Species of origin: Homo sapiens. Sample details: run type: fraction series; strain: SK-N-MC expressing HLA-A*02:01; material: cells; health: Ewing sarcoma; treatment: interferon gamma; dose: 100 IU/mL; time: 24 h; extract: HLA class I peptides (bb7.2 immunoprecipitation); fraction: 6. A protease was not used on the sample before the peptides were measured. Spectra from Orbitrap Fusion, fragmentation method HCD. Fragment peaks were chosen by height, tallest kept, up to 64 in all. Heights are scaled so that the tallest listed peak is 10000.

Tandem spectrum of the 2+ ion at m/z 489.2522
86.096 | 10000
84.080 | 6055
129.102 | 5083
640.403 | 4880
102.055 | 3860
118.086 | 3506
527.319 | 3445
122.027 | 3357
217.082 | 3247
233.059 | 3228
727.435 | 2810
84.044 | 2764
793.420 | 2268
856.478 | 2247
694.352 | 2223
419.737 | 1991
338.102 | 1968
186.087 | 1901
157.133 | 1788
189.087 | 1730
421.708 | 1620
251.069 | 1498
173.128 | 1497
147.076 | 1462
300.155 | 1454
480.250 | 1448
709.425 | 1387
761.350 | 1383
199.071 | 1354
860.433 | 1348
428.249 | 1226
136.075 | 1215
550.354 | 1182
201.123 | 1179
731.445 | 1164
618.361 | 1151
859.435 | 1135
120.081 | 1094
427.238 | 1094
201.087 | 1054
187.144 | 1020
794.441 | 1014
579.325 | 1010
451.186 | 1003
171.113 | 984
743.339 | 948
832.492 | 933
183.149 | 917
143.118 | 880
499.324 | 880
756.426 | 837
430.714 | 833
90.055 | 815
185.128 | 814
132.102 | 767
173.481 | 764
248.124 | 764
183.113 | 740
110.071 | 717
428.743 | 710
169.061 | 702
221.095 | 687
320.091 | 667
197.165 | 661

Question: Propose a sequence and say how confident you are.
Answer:
  KVAEVLSEC: 99%

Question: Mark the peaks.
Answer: y(1) 122.027, y(2) 251.069, y(3) 338.102, y(4) 451.186, b(4) 428.249, b(5) 527.319, b(6) 640.403, b(7) 727.435, b(8) 856.478, b(8)^2+ 428.743, y(2)-H2O 233.059, y(3)-H2O 320.091, b(7)-H2O 709.425, b(8)-H2O^2+ 419.737, a(5) 499.324, precursor-H2O^2+ 480.250, int VAE 300.155, imm E-H2O 84.044, imm K-NH3 84.080, imm L/I 86.096, imm E 102.055

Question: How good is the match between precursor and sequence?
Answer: Taking 489.2522 as the calculated m/z, the error equals -0.1 ppm.

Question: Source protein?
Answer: Short transient receptor potential channel 4-associated protein (TRPC4AP, Q8TEL6), residues 645 to 653.

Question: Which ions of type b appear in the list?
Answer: b4, b5, b6, b7 and b8.

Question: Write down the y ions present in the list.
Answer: y1, y2, y3 and y4.